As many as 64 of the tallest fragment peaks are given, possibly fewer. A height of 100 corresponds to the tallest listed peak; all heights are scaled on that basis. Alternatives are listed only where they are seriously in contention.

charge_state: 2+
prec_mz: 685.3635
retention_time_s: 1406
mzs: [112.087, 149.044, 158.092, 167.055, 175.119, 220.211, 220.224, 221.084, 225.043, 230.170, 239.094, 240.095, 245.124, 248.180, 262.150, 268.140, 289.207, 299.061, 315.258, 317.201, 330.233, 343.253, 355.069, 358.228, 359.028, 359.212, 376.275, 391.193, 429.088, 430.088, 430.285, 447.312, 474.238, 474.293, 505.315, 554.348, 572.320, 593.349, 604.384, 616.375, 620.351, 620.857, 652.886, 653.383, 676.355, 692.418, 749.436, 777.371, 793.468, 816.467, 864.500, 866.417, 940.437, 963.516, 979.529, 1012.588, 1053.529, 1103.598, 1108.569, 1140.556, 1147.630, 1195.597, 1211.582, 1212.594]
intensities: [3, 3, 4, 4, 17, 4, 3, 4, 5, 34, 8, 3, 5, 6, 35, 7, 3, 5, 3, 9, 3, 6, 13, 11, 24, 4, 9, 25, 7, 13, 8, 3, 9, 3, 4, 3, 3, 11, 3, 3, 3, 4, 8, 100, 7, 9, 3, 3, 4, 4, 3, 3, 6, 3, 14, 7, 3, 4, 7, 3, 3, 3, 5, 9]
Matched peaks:
y1 +R 175.119
y2 +S 262.150
y3 +E 391.193
y7 777.371
y8 +Y 940.437
y9 +L 1053.529
b1 +(+229.16)-S 317.201
b2 +L 430.285
b3 +Y 593.349
b4 +V 692.418
b5 +T 793.468
b6 +A 864.500
b7 +N(+0.98) 979.529
b8 +E 1108.569
b9 +S 1195.597
y1-NH3 158.092
y2-NH3 245.124
a1 289.207
prec-H2O²⁺ 676.355
Imm-R-NH3 112.087
tag ion 230.170
Suggested sequence: (+229.16)-SLYVTAN(+0.98)ESR (firm, 99%)
Modified residues: a TMT 6/10/11-plex tag on the N-terminus and deamidation on N7
Formula: C56[13C]4H97N14[15N]O21
Calculated monoisotopic mass: 1368.7088 Da
Precursor mass error: +2.7 ppm
Share of listed intensity explained: 39%
Bond coverage: 9 of 9
Measured neutral mass: 1368.712 Da

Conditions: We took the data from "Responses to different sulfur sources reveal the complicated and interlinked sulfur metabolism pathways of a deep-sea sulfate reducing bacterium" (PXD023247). Organism of origin: Oceanidesulfovibrio marinus. Sample conditions: run type: fraction series; strain: CS1; material: cells. Peptides were produced with trypsin as the protease. Setup: Q Exactive Plus, HCD.